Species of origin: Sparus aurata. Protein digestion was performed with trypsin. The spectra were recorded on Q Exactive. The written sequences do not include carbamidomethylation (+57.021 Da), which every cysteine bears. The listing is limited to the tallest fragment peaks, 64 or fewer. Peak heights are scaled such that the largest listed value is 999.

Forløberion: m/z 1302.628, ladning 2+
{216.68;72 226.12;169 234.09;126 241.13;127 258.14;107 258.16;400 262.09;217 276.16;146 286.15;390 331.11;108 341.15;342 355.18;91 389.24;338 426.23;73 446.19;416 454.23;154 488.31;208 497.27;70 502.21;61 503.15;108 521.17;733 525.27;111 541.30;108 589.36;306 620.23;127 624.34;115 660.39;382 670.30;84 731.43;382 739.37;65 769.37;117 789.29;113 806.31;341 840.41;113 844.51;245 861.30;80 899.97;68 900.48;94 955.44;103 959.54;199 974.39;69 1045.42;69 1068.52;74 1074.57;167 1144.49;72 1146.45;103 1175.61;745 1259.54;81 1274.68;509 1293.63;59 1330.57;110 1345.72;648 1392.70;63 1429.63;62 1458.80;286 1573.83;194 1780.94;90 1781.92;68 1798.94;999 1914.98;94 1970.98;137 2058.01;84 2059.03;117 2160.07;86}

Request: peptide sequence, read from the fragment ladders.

Given a precursor m/z of 1302.628 and a charge of 2+, the neutral mass equals 2603.241 Da.

y series from the C-terminal end, starting value H2O + H+ (19.018):
y2 276.16: +257.14 = perhaps E + K, or R + T (order unknown)
y3 389.24: +113.08 = L/I
y4 488.31: +99.07 = V
y5 589.36: +101.05 = T
y6 660.39: +71.03 = A
y7 731.43: +71.04 = A
y8 844.51: +113.08 = L/I
y9 959.54: +115.03 = D
y10 1074.57: +115.03 = D
y11 1175.61: +101.04 = T
y12 1274.68: +99.07 = V
y13 1345.72: +71.04 = A
y14 1458.80: +113.08 = L/I
y15 1573.83: +115.03 = D
y17 1798.94: +225.11 = perhaps P + Q (order unknown)
y19 1970.98: +172.04 = perhaps D + G (order unknown)
y20 2058.01: +87.03 = S
Delta (MH+ - last y): 546.24 = an unread stretch

b series, N-terminal residue first, counted from a proton (1.007):
b2 286.15: +285.14 = perhaps E + R, or V + W (order unknown)
b3 446.19: +160.04 = C(+57.02)
b 806.31: +360.12 = an unread stretch
b 1146.45: +340.14 = an unread stretch
b 1259.54: +113.09 = L/I
b 1330.57: +71.03 = A
b 1429.63: +99.06 = V

The complement of y 2058.01 lies 101.06 from b 446.19: T

Partial sequence: <gap 285.14>CTS<gap 172.04><gap 225.11>DLAVTDDLAATVL<gap 257.14>. Read L as L or I.

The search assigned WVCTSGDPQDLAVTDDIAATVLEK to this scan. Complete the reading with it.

- WV: calculated 285.148, observed 285.14
- GD: calculated 172.048, observed 172.04
- PQ: calculated 225.111, observed 225.11
- EK: calculated 257.138, observed 257.14
Total: 2603.242 Da calculated, 2603.241 Da from the precursor.

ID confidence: confident, 99%
Matched peaks: y17+ (1798.94); y11+ (1175.61); y13+ (1345.72); y12+ (1274.68); b3+ (446.19); a2+ (258.16); b2+ (286.15); y6+ (660.39); y7+ (731.43); int(DPQ) (341.15); b7+ (806.31); y3+ (389.24); y5+ (589.36); y14+ (1458.80); y8+ (844.51); int(CT) (262.09); y4+ (488.31); y9+ (959.54); y15+ (1573.83); int(PQ) (226.12); y10+ (1074.57); int(PQDL) (454.23); y2+ (276.16); y19+ (1970.98); int(CT-CO) (234.09); int(PQDLAV) (624.34); int(PQDLA) (525.27); b12+ (1330.57); y2-H2O+ (258.14); b10+ (1146.45); y17++ M+1 (900.48); y17-H2O+ (1780.94); y20+ (2058.01); b11+ (1259.54); y17-NH3+ (1781.92); y17++ (899.97); b13+ (1429.63); p-H2O++ (1293.63)